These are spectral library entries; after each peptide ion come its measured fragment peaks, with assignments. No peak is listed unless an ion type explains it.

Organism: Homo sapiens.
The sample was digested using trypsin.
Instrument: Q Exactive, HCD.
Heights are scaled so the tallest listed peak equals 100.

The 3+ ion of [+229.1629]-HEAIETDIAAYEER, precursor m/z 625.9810
<pre>
102.055/18 "imm E"
136.076/47 "imm Y"
158.092/18 "y1-NH3"
175.119/54 "y1"
230.170/48 "intact tag"
248.640/29 "b2^2+"
284.158/38 "b3^2+"
304.162/25 "y2"
367.230/24 "b1"
496.272/41 "b2"
504.255/16 "b7-H2O^2+"
513.260/23 "b7^2+"
567.310/100 "b3"
596.268/24 "y4"
667.306/40 "y5"
680.395/36 "b4"
738.343/76 "y6"
809.438/14 "b5"
851.427/23 "y7"
1025.513/42 "b7"
1067.500/15 "y9"
</pre>
Certainty: high

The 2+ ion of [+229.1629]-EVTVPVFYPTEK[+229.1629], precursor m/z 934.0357
<pre>
120.081/4 "imm F"
136.076/6 "imm Y"
169.133/12 "internal VP-CO"
197.128/23 "internal VP"
230.170/50 "intact tag"
331.218/21 "a1"
344.197/19 "internal PVF"
359.213/59 "b1"
376.276/30 "y1"
430.287/18 "a2"
458.282/47 "b2"
505.320/13 "y2"
507.260/5 "internal PVFY"
531.335/12 "a3"
541.319/29 "b3-H2O"
559.330/100 "b3"
630.404/20 "a4"
640.388/18 "b4-H2O"
658.399/51 "b4"
685.410/5 "y4-H2O"
703.421/89 "y4"
755.451/5 "b5"
854.521/13 "b6"
866.485/23 "y5"
973.595/4 "a7"
1001.588/7 "b7"
1013.554/14 "y6"
1209.674/27 "y8"
</pre>
Certainty: high

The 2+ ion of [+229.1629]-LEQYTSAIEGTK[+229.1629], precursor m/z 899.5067
<pre>
136.076/9 "imm Y"
230.170/100 "intact tag"
315.260/18 "a1"
343.255/28 "b1"
376.276/25 "y1"
444.304/10 "a2"
472.298/40 "b2"
477.324/8 "y2"
534.346/37 "y3"
572.363/13 "a3"
600.357/30 "b3"
663.390/21 "y4"
735.429/10 "a4"
763.422/12 "b4"
776.475/12 "y5"
847.512/7 "y6"
864.470/13 "b5"
934.545/7 "y7"
951.500/12 "b6"
1022.536/11 "b7"
1035.590/8 "y8"
1135.620/8 "b8"
</pre>
Certainty: high

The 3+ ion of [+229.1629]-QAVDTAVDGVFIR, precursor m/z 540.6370
<pre>
120.081/11 "imm F"
175.119/30 "y1"
215.103/8 "internal VD"
230.170/7 "intact tag"
233.165/12 "internal FI-CO"
261.160/7 "internal FI"
271.177/12 "y2-NH3"
272.124/20 "internal VDG"
288.203/6 "y2"
304.166/8 "internal GVF"
358.229/26 "b1"
401.272/7 "a2"
418.245/13 "y3-NH3"
419.193/7 "internal DGVF"
429.267/66 "b2"
435.272/27 "y3"
500.341/6 "a3"
528.336/46 "b3"
534.340/8 "y4"
591.362/100 "y5"
643.363/91 "b4"
688.377/6 "y6-H2O"
706.389/98 "y6"
716.416/7 "a5"
726.400/49 "b5-H2O"
744.410/54 "b5"
787.451/13 "y7-H2O"
797.436/13 "b6-H2O"
805.457/39 "y7"
815.448/41 "b6"
876.494/10 "y8"
</pre>
Certainty: high

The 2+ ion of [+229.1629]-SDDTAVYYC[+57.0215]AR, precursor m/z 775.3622
<pre>
133.043/12 "imm C(cam)"
136.076/71 "imm Y"
158.093/13 "y1-NH3"
175.119/64 "y1"
230.171/49 "intact tag"
232.075/11 "internal C[+57.0215]A"
246.156/12 "y2"
289.208/10 "a1"
324.102/13 "internal YC[+57.0215]"
389.161/32 "y3-NH3"
406.187/10 "y3"
432.230/40 "b2"
547.258/76 "b3"
552.224/11 "y4-NH3"
569.251/14 "y4"
648.306/28 "b4"
691.348/18 "a5"
719.343/100 "b5"
732.315/20 "y5"
766.358/11 "parent-H2O^2+"
790.416/19 "a6"
818.412/91 "b6"
831.383/10 "y6"
902.420/20 "y7"
953.479/11 "a7"
981.475/49 "b7"
1003.468/84 "y8"
1118.494/41 "y9"
1144.537/12 "b8"
1233.522/13 "y10"
</pre>
Certainty: high